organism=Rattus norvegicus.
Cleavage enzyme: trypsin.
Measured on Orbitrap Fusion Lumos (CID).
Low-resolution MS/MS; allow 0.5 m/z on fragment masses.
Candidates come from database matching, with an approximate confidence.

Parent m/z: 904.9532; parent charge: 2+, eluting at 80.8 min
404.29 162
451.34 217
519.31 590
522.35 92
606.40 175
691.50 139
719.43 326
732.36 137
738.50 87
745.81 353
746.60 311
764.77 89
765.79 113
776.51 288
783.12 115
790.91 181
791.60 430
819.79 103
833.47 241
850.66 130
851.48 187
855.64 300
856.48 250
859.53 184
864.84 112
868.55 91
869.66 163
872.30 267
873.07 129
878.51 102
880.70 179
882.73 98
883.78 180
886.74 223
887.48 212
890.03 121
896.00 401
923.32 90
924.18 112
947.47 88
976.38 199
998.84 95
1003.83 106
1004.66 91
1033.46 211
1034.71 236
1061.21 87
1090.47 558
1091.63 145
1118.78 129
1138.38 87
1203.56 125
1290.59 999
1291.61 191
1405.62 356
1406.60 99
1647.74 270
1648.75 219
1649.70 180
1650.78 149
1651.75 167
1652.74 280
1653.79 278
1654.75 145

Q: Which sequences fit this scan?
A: [TMTpro]-VDSLGGPC[Carbamidomethyl]C[Carbamidomethyl]SLSPR [99%]

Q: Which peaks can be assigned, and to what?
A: 976.38 is y8, 1033.46 is y9 +G, 1090.47 is y10 +G, 1203.56 is y11 +L, 1290.59 is y12 +S, 1405.62 is y13 +D, 404.29 is b1 +[TMTpro]-V, 519.31 is b2 +D, 606.40 is b3 +S, 776.51 is b5 +LG, 833.47 is b6 +G, 691.50 is a4, 719.43 is b4 or y6, 896.00 is parent-H2O++, 1091.63 is y10 isotope, 1291.61 is y12 isotope, 1406.60 is y13 isotope

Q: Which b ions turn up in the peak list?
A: b1, b2, b3, b5 and b6.

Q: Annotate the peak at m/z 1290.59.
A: That peak, m/z 1290.59, is y12: the last 12 residues (SLGGPCCSLSPR), charge 1+.

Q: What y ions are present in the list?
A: y8, y9, y10, y11, y12 and y13.